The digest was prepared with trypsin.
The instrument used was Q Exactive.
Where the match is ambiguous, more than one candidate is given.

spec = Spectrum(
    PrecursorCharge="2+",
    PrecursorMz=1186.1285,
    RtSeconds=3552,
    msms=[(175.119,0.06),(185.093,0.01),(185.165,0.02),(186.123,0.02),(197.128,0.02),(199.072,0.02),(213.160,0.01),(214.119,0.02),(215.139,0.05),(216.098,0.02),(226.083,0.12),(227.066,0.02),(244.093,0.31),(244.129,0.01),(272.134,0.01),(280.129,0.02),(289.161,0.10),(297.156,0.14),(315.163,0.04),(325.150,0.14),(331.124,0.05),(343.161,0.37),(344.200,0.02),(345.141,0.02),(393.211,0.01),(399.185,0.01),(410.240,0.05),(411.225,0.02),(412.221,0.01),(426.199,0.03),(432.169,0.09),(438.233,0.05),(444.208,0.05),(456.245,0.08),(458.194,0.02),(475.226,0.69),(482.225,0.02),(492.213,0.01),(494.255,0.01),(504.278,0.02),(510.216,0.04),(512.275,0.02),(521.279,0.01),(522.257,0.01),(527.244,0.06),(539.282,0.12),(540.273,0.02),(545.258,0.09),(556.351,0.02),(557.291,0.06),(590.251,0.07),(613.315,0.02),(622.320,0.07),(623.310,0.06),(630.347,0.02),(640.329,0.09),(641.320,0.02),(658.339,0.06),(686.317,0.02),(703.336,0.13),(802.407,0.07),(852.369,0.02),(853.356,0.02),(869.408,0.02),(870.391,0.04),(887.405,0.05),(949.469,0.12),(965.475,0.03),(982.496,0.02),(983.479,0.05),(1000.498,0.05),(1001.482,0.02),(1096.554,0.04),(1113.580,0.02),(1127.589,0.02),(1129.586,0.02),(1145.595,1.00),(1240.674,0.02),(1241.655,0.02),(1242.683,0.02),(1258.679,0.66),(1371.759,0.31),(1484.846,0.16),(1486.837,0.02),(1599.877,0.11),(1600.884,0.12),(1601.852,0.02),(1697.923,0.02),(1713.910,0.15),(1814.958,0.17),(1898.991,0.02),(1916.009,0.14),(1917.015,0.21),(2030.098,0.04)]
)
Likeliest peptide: ENVLTTNDLILPVFVLDGENR
Chance of being right: 0.99
Elemental formula: C105H171N27O35
Explained intensity: 85%
Backbone bonds with an ion: 17 of 20
Measured neutral mass: 2370.242 Da
Order not shown by the fragments: E1-N2, P12-V13, G18-E19
Peak identities: 175.119: y1 +R; 289.161: y2 +N; 475.226: y4 +GE; 590.251: y5 +D; 703.336: y6 +L; 802.407: y7 +V; 949.469: y8 +F; 1145.595: y10 +PV; 1258.679: y11 +L; 1371.759: y12 +I; 1484.846: y13 +L; 1599.877: y14 +D; 1713.910: y15 +N; 1814.958: y16 +T; 1916.009: y17 +T; 244.093: b2 +EN; 343.161: b3 +V; 456.245: b4 +L; 557.291: b5 +T; 658.339: b6 +T; 887.405: b8 +ND; 1000.498: b9 +L; 1113.580: b10 +I; 272.134: y2-NH3; 458.194: y4-NH3; 686.317: y6-NH3; 1127.589: y10-H2O; 1240.674: y11-H2O; 1241.655: y11-NH3; 1898.991: y17-NH3; 226.083: b2-H2O; 227.066: b2-NH3; 325.150: b3-H2O; 438.233: b4-H2O; 539.282: b5-H2O; 640.329: b6-H2O; 641.320: b6-NH3; 869.408: b8-H2O; 870.391: b8-NH3; 1096.554: b10-NH3; 216.098: a2; 315.163: a3; 630.347: a6; 185.165: VL-CO internal; 186.123: NV-CO internal; 197.128: PV internal; 213.160: VL internal; 214.119: NV internal; 215.139: LT internal; 331.124: TND internal; 432.169: TTND internal; 444.208: TNDL internal; 556.351: PVFVL internal; 1600.884: y14 iso1; 1917.015: y17 iso1